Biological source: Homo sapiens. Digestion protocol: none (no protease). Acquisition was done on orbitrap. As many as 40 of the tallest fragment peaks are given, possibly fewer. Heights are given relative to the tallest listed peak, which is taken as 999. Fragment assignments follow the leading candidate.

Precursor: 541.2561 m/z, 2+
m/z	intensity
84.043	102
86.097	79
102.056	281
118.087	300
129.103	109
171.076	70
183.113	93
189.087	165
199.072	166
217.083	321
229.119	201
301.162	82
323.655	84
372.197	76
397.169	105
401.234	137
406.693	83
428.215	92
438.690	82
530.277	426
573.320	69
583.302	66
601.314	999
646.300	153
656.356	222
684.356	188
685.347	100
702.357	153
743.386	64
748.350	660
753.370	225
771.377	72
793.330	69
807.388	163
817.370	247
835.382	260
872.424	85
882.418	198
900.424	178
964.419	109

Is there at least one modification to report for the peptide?
Yes - oxidation on M6.

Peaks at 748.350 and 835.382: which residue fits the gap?
Peak-to-peak difference 87.032; matches serine (S), residue mass 87.032.

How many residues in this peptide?
9 amino acid residues.

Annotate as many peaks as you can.
118.087 (y1 +V) | 401.234 (b3 +RLM) | 530.277 (b4 +E) | 601.314 (b5 +A) | 301.162 (b5^2) | 748.350 (b6 +M[+15.9949]) | 835.382 (b7 +S) | 964.419 (b8 +E) | 229.119 (y2-H2O) | 583.302 (b5-H2O) | 684.356 (b6-CH4SO) | 817.370 (b7-H2O) | 900.424 (b8-CH4SO) | 573.320 (a5) | 807.388 (a7) | 189.087 (int SE-CO) | 199.072 (int SE-H2O) | 217.083 (int SE) | 86.097 (imm L/I) | 102.056 (imm E)

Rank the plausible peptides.
RLMEAM[+15.9949]SEV
Confidence: 0.99
Not ruled out: -

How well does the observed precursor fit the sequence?
Calc. m/z 541.2545, error +3.0 ppm.

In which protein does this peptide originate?
Vacuolar protein sorting-associated protein 33B (VPS33B, Q9H267), residues 607 to 615.

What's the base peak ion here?
The peak at m/z 601.314 comes from b5, that is, the first 5 residues (RLMEA), charge 1+.

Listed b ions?
b3, b4, b5, b6, b7 and b8.